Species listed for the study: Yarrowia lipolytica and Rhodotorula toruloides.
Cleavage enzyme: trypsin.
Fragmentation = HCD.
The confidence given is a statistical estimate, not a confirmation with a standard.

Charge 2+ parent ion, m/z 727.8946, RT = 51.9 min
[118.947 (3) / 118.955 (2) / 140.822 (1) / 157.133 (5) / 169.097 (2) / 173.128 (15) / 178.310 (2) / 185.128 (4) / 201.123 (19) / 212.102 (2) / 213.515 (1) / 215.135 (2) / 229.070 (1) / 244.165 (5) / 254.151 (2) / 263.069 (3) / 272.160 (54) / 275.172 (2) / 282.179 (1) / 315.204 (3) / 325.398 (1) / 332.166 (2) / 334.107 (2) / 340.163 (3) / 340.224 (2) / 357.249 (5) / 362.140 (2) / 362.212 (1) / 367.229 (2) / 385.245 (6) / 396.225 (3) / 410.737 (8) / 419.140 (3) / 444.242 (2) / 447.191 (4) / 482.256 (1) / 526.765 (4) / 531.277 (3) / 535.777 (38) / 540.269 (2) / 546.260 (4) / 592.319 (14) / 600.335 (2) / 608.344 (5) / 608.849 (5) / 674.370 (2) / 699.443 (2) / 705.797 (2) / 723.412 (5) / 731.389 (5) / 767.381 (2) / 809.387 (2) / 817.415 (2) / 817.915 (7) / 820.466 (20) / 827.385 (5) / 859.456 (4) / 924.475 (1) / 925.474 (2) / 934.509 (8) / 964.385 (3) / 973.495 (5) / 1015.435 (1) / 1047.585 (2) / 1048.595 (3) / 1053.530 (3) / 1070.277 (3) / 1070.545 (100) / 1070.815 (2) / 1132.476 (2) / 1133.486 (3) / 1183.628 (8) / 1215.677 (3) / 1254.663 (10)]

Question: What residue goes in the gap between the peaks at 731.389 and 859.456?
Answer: Here the gap is 128.067, a match for glutamine (Q) with its residue mass of 128.059.

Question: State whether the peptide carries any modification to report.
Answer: No, none to report.

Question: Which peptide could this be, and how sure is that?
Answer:
  SIALPNQSLSEAPK 0.99

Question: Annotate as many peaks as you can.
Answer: int(AP) 169.097; a2 173.128; b2 201.123; int(PN) 212.102; y2 244.165; b3-18 254.151; b3 272.160; int(ALP) 282.179; y3 315.204; int(PNQ) 340.163; a4 357.249; b4-18 367.229; b4 385.245; int(ALPN) 396.225; y4 444.242; y10-18^2 526.765; y5 531.277; y10^2 535.777; y11^2 592.319; y7 731.389; y8 859.456; y9 973.495; y10-17 1053.530; y10 1070.545; y11 1183.628; y12 1254.663
Another precursor seems to contribute: LAM[+15.9949]DVTSDDPALNPPHTLGAK [z=3] - b2 185.128; y3 275.172; b3 332.166; b4 447.191; b5 546.260; y7 723.412; y8 820.466; y9 934.509; b9 964.385; b11 1132.476; y12 1215.677